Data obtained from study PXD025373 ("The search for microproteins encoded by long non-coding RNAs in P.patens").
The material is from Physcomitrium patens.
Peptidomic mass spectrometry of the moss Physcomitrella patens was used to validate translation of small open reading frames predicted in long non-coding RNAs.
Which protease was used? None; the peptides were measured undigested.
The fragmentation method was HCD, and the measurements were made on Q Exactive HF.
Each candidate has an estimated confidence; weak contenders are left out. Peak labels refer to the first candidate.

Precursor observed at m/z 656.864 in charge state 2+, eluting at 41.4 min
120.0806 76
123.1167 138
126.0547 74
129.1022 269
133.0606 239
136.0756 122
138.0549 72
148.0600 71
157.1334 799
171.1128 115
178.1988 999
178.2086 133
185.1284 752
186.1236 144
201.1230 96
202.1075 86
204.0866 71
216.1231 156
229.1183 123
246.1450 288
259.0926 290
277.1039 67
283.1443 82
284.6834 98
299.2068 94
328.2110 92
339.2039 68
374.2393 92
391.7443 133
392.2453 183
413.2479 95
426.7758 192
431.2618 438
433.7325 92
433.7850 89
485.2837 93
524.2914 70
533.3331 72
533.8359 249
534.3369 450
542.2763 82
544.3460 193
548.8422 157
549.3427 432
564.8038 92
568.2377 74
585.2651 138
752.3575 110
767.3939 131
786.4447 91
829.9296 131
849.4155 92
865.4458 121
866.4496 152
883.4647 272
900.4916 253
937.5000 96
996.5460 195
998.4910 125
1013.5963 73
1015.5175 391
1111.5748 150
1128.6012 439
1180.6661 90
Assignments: y1 +N (133.0606) | y2 +L (246.1450) | y3 +K (374.2393) | y4 +G (431.2618) | y5 +L (544.3460) | y7 +QN (786.4447) | y8 +N (900.4916) | y9 +D (1015.5175) | y10 +L (1128.6012) | y10^2 (564.8038) | b2 +AI (185.1284) | b11 (1180.6661) | y2-NH3 (229.1183) | y4-H2O (413.2479) | y8-NH3 (883.4647) | y9-NH3 (998.4910) | y10-NH3 (1111.5748) | b7-NH3 (752.3575) | b8-NH3 (865.4458) | a2 (157.1334) | int(LG) (171.1128) | int(GK) (186.1236) | int(LGK) (299.2068)
Peptide matches:
1. AILDNQNLGKLN, firm, 99%
Modifications: none; Formula: C56H97N17O19; Calculated monoisotopic mass: 1311.7147 Da; Intensity explained: 46%; Bonds covered: 9 of 11; Neutral mass: 1311.713 Da; Order not shown by the fragments: A1-I2, Q6-N7